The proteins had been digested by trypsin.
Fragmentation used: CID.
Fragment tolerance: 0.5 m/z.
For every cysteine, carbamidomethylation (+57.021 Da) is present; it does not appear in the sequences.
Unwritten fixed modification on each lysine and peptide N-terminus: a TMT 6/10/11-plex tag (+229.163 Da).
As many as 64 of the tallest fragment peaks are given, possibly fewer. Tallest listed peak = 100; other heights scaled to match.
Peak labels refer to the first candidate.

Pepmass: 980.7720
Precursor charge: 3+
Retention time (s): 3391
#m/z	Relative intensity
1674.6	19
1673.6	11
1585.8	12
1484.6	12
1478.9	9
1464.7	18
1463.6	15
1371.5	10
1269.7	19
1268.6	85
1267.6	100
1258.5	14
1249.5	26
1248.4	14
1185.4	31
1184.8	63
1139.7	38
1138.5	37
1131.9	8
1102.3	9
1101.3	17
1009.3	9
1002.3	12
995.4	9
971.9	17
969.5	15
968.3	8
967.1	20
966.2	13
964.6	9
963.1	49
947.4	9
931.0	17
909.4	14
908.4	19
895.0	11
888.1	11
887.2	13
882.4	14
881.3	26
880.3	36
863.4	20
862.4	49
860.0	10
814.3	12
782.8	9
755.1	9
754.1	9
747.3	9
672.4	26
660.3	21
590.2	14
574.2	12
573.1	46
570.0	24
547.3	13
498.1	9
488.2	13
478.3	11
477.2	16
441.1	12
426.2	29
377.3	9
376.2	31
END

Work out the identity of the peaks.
[(573.1, "y4+"), (887.2, "y7+"), (1673.6, "y14+"), (547.3, "b3+"), (660.3, "b4+"), (747.3, "b5+"), (862.4, "b6+"), (1138.5, "b8+"), (1267.6, "b9+"), (963.1, "b15++"), (1184.8, "b19++"), (574.2, "y4+ isotope"), (863.4, "b6+ isotope"), (1268.6, "b9+ isotope")]

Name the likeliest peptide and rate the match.
FVAISDLYEPIDDGCESQVFCSC (99%)

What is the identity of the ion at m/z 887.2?
Ion: y7+. m/z: 887.2. Corresponds to the last 7 residues (SQVFCSC), charge 1+.

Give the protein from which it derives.
Rab GDP dissociation inhibitor alpha (GDI1, P31150), residues 380 to 402.

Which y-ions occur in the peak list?
y4, y7 and y14.